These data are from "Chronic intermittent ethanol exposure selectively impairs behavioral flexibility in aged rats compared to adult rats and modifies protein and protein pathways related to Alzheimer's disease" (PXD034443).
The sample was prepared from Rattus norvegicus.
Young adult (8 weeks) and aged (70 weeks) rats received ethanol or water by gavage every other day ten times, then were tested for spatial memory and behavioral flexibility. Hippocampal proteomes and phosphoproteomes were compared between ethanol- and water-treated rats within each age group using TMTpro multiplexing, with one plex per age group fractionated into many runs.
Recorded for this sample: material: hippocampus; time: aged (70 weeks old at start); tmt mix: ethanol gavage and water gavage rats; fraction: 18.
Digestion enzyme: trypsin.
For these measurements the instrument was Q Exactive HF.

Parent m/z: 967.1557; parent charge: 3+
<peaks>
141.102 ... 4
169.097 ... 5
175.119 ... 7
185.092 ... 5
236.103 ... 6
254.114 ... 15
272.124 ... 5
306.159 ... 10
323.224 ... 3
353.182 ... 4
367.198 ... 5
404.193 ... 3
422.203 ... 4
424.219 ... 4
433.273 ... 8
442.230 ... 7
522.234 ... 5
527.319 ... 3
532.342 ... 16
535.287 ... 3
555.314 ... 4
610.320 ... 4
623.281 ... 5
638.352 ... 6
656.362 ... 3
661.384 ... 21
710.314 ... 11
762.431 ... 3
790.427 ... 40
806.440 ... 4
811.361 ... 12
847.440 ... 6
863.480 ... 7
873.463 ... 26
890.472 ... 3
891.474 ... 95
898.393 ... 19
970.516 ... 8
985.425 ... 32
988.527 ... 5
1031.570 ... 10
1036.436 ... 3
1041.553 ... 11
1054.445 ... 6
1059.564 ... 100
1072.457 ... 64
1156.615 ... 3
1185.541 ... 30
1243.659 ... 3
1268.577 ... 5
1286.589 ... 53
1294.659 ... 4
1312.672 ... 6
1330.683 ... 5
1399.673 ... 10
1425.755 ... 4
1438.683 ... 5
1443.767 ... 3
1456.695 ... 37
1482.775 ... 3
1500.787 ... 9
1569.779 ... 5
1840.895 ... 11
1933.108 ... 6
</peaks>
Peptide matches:
#1 (tmtpro)-GAVEETPAPSSLGITLSSSTSTSEMR (prob. 0.99)
Modifications: a TMTpro tag on the N-terminus; Calculated mass: 2898.4453 Da; Precursor mass error: -0.0 ppm; Protein match: Multiple PDZ domain protein (Mpdz, O55164)
Fragment ions: 1059.564 [b8], 891.474 [b6], 1072.457 [y10], 1286.589 [y12], 790.427 [b5], 1456.695 [y14], 985.425 [y9], 1185.541 [y11], 873.463 [b6-H2O], 661.384 [b4], 898.393 [y8], 532.342 [b3], 254.114 [int. PSS-H2O], 811.361 [y7], 1840.895 [y18], 710.314 [y6], 1041.553 [b8-H2O], 1031.570 [a8], 306.159 [y2], 1399.673 [y13], 1500.787 [b13], 433.273 [b2], 970.516 [b7-H2O], 175.119 [y1], 863.480 [a6], 442.230 [int. PSSLG], 1054.445 [y10-H2O], 1312.672 [b11-H2O], 272.124 [int. PSS], 1268.577 [y12-H2O], 1569.779 [y15], 623.281 [y5], 169.097 [int. PA], 367.198 [int. TPAP], 988.527 [b7], 185.092 [int. PS], 1438.683 [y14-H2O], 1330.683 [b11], 522.234 [y4], 555.314 [int. PSSLGI], 1425.755 [b12-H2O], 141.102 [int. PA-CO], 353.182 [int. PAPS], 1443.767 [b12], 1243.659 [b10], 1482.775 [b13-H2O], 1156.615 [b9], 762.431 [a5]